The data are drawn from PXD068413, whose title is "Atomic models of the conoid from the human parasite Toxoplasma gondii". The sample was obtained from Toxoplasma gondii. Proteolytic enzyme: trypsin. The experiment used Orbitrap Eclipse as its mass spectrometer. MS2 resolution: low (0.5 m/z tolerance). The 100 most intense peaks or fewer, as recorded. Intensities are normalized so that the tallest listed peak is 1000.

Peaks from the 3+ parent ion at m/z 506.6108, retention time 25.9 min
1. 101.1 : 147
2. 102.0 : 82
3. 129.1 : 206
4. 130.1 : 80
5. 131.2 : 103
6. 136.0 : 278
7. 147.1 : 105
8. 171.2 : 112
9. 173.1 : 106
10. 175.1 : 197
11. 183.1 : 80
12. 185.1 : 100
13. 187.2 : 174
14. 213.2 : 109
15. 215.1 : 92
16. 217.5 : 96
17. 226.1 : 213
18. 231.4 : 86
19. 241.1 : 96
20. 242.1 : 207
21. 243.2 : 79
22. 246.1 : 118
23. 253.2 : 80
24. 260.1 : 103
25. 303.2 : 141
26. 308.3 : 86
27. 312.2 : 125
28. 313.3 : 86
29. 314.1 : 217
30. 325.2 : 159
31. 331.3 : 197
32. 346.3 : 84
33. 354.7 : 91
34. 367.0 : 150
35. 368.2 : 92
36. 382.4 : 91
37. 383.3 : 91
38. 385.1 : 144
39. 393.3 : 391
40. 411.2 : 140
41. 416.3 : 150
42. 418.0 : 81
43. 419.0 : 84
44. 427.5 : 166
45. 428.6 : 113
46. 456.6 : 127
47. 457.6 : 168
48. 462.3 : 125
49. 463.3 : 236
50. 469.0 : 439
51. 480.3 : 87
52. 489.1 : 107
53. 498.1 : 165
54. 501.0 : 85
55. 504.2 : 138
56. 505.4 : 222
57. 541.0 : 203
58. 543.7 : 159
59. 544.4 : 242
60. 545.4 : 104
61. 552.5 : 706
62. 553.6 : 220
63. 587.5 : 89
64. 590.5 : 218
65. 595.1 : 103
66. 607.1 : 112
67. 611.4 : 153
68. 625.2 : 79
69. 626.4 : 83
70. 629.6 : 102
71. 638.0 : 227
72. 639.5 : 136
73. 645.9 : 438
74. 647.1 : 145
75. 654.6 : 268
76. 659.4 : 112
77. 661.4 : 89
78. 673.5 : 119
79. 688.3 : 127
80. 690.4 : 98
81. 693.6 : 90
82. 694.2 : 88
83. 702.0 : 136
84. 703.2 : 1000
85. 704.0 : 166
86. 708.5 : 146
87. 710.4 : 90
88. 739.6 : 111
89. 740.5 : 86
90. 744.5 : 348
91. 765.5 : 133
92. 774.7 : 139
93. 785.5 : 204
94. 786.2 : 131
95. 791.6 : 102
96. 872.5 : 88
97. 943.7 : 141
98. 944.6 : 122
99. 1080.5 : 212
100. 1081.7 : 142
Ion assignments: 175.1 = y1 +R; 303.2 = y2 +Q; 416.3 = y3 +I; 544.4 = y4 +Q; 673.5 = y5 +E; 744.5 = y6 +A; 872.5 = y7 +Q; 1080.5 = y9 +HA; 541.0 = y9++; 590.5 = y10++ +V; 654.6 = y11++ +Q; 703.2 = y12++ +P; 469.0 = y12+++; 183.1 = a2; 545.4 = y4 iso1; 1081.7 = y9 iso1
Best candidate: LPQVHAQAEQIQR
Confidence in the match: 99%
PTMs: none
Elemental formula: C65H108N22O20
Calculated monoisotopic mass: 1516.8110 Da
Share of listed intensity explained: 25%
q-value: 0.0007
Source protein: Transmembrane protein (TGME49_222300, S8GU09)
Position in protein: 952-964
Organism: Toxoplasma gondii
Observed mass: 1516.811 Da
Order taken from the database: H5-A6